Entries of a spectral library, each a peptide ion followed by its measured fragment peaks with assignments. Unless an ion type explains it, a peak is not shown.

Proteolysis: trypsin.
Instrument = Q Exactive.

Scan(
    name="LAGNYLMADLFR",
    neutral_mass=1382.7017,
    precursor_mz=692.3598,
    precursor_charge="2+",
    productMz=np.array([120.080, 136.075, 157.133, 172.071, 175.118, 185.128, 243.109, 356.193, 406.170, 431.192, 435.270, 491.259, 502.227, 519.254, 550.297, 621.334, 752.374, 865.457, 1028.520, 1142.561, 1199.583, 1270.620]),
    I=np.array([10, 41, 81, 17, 44, 67, 11, 10, 13, 16, 50, 11, 17, 12, 23, 54, 65, 100, 44, 12, 50, 15]),
    assignment=["immonium F", "immonium Y", "a2", "int. GN", "y1", "b2", "int. AGN", "b4", "int. AGNY", "int. LMAD", "y3", "a5", "b5-NH3", "b5", "y4", "y5", "y6", "y7", "y8", "y9", "y10", "y11"]
)
Match probability: 0.99

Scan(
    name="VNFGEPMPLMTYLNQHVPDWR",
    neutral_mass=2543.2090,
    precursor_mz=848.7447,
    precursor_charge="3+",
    productMz=np.array([120.081, 175.118, 183.148, 186.123, 197.091, 201.104, 205.096, 211.144, 214.118, 228.134, 229.100, 361.197, 401.180, 448.180, 573.276, 672.345, 809.401, 885.441, 999.486, 1051.503, 1164.587, 1327.647, 1428.691]),
    I=np.array([30, 20, 12, 10, 21, 21, 17, 14, 79, 14, 14, 100, 10, 15, 94, 10, 9, 32, 17, 15, 10, 11, 13]),
    assignment=["immonium F", "y1", "int. PL-CO", "a2", "b2-NH3", "int. PM-CO", "int. FG", "int. PL", "b2", "int. LN", "int. PM", "y2", "b4-NH3", "int. NFGE", "y4", "y5", "y6", "y14^2", "y16^2", "y8", "y9", "y10", "y11"]
)
Match probability: 0.99

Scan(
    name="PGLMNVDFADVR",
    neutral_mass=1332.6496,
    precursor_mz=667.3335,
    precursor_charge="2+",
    productMz=np.array([104.053, 120.081, 127.086, 155.081, 175.118, 268.165, 274.187, 371.210, 399.203, 468.226, 496.220, 513.247, 607.319, 612.310, 722.345, 821.412, 935.455, 1060.468, 1066.494, 1179.576, 1236.600]),
    I=np.array([13, 9, 11, 100, 29, 20, 40, 9, 12, 18, 17, 10, 34, 11, 22, 19, 52, 11, 38, 9, 18]),
    assignment=["immonium M", "immonium F", "a2", "b2", "y1", "b3", "y2", "a4", "b4", "y8^2", "b5-NH3", "b5", "y5", "b6", "y6", "y7", "y8", "b10", "y9", "y10", "y11"]
)
Match probability: 0.99